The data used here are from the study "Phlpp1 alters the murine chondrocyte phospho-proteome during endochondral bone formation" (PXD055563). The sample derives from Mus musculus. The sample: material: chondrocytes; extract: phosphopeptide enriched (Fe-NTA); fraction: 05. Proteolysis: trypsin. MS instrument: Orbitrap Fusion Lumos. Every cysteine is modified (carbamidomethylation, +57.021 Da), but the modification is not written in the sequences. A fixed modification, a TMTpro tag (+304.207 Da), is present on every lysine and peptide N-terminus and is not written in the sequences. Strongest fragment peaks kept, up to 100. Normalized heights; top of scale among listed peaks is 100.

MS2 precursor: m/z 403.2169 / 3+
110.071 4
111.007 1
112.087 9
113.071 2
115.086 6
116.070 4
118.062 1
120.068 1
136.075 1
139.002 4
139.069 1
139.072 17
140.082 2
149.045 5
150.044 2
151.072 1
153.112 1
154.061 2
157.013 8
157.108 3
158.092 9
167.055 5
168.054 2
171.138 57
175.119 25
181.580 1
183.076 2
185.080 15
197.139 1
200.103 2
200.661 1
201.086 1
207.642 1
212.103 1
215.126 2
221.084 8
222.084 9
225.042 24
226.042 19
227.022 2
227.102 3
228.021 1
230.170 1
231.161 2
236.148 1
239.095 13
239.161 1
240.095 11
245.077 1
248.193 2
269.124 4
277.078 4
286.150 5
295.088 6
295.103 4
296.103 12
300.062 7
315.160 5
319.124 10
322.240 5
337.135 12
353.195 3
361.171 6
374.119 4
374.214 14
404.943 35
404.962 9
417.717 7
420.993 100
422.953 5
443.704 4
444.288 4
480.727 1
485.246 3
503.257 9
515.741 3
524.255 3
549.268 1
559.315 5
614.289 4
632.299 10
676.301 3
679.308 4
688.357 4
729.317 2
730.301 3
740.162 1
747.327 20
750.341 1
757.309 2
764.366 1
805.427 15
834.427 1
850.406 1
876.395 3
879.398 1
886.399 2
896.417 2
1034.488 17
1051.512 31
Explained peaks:
- 175.12: y1
- 374.21: y3
- 503.26: y4
- 632.30: y5
- 747.33: y6
- 231.16: b1^2
- 353.20: b3^2
- 834.43: b4
- 417.72: b4^2
- 157.11: y1-H2O
- 158.09: y1-NH3
- 286.15: y2-NH3
- 485.25: y4-H2O
- 614.29: y5-H2O
- 729.32: y6-H2O
- 730.30: y6-NH3
- 559.32: b2-NH3
- 688.36: b3-NH3
- 112.09: imm(R-NH3)
Candidates, best first:
* RDEEAQR (almost certain, 99%)
Modified residues: only the fixed ones
Bonds covered: 5 of 6
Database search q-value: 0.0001
Neutral mass: 1206.629 Da
Residues the ladder does not order: A5-Q6